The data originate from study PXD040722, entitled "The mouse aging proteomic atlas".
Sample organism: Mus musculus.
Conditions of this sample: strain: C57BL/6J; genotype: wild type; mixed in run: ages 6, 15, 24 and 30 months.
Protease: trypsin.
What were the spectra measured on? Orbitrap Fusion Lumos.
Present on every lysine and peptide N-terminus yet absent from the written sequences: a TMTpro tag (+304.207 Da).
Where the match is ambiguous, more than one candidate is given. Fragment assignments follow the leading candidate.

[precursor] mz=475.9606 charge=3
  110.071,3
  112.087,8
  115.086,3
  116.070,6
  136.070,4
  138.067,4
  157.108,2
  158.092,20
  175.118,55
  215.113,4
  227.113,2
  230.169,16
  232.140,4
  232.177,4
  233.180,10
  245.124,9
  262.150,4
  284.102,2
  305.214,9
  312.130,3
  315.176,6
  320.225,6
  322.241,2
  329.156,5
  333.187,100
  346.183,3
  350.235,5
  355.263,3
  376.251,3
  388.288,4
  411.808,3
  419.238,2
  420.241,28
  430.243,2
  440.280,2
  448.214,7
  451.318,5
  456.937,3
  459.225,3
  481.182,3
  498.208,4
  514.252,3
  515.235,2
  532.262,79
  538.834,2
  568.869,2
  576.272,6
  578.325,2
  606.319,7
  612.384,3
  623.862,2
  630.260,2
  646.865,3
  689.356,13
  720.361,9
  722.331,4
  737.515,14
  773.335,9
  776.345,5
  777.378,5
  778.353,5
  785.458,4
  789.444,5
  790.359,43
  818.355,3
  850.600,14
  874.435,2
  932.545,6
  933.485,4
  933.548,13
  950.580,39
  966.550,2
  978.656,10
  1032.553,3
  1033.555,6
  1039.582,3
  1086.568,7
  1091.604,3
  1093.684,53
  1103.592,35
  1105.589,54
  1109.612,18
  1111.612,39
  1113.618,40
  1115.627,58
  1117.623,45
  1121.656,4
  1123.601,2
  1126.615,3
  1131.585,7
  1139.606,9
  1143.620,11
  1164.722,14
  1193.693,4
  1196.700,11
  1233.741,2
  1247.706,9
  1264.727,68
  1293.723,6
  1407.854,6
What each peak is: {"y1 +R": 175.118, "y2 +S": 262.150, "y3 +A": 333.187, "y4 +D": 448.214, "y5 +Q": 576.272, "y6 +L": 689.356, "b1 +K": 737.515, "b2 +L": 850.600, "b3 +Q": 978.656, "b4 +D": 1093.684, "b5 +A": 1164.722, "y1-H2O": 157.108, "y1-NH3": 158.092, "y2-NH3": 245.124, "y3-H2O": 315.176, "b4-NH3++": 538.834, "b6-H2O": 1233.741, "imm(R-NH3)": 112.087, "cleaved tag": 305.214}
Peptide: KLQDASR
Estimated confidence: 0.99
Competing matches: n/a
PTMs: only the fixed ones | Molecular formula: C49[13C]14H110N14[15N]4O18 | Intensity explained: 29% | Backbone bonds with an ion: 6 of 6 | From protein: Dystrophin (Dmd, P11531) | Protein's organism: Mus musculus | Neutral mass: 1424.860 Da